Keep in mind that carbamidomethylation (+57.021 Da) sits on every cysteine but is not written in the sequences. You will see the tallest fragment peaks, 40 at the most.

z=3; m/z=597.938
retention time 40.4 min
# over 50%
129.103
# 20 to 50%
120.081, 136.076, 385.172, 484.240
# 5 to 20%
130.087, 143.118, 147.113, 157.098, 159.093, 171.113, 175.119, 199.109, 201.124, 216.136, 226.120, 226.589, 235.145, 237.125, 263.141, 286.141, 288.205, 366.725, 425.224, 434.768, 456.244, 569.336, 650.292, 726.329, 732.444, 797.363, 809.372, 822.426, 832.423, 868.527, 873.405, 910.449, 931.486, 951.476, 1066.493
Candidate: SKEESDDKFWDFMK (90%)
Mods: none
Elemental formula: C80H114N18O27S
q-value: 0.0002
Precursor neutral mass: 1790.792 Da
Order taken from the database: S1-K2, E3-K8, W10-D11, F12-M13
Interpreted peaks: 120.081 [imm. F]; 129.103 [y1-H2O]; 130.087 [y1-NH3]; 147.113 [y1]; 159.093 [imm. W]; 199.109 [b2-NH3]; 216.136 [b2]; 425.224 [y3]; 726.329 [y5]; 873.405 [y6]; 1066.493 [b9]

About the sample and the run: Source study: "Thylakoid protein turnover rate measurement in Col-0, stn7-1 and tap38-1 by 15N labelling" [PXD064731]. The biological material was derived from Arabidopsis thaliana. Sample conditions: strain: Col-0; genotype: wild type; treatment: 15N metabolic labelling. Digestion protease: trypsin. Mass spectrometer Orbitrap Exploris 240, fragmentation HCD.